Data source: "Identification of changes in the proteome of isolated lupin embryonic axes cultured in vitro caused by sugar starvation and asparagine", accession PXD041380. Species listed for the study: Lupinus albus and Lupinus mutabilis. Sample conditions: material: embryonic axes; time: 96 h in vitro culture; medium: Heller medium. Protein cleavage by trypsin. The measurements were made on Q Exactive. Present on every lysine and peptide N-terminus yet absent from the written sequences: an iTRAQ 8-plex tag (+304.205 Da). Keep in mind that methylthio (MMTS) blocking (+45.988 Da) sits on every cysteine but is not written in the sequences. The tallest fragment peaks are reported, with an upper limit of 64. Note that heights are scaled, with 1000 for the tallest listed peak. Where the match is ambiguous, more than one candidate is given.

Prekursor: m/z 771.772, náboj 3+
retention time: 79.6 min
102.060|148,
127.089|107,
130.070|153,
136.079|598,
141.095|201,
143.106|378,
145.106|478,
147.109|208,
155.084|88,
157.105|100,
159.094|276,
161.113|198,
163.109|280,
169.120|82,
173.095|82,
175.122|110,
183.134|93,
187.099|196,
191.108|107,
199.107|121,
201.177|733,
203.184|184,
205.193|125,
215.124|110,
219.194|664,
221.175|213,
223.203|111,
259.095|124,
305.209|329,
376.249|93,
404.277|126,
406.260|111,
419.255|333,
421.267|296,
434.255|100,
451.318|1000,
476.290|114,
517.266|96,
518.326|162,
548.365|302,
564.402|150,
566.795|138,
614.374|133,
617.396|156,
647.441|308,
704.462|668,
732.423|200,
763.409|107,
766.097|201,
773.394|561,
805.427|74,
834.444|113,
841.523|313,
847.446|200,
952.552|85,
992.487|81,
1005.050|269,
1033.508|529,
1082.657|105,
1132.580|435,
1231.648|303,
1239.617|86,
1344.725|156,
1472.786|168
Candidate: NVVDDGEVVLQHGPVK, 99%
PTMs: only the fixed ones; Intensity explained: 38%; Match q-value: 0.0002; From protein: Mitochondrial inner membrane protease subunit 2 (LLUT_LOCUS11450, A0AAV1WM06); Measured neutral mass: 2312.294 Da; Residues whose order the peaks leave open: G6-E7, P14-V15
Marked peaks:
451.32  y1
647.44  y3
704.46  y4
841.52  y5
421.27  y5++
1082.66  y7
419.26  b1
518.33  b2
617.40  b3
732.42  b4
847.45  b5
1033.51  b7
1132.58  b8
1231.65  b9
1344.73  b10
1472.79  b11
805.43  b12++
952.55  y6-NH3
766.10  precursor-NH3+++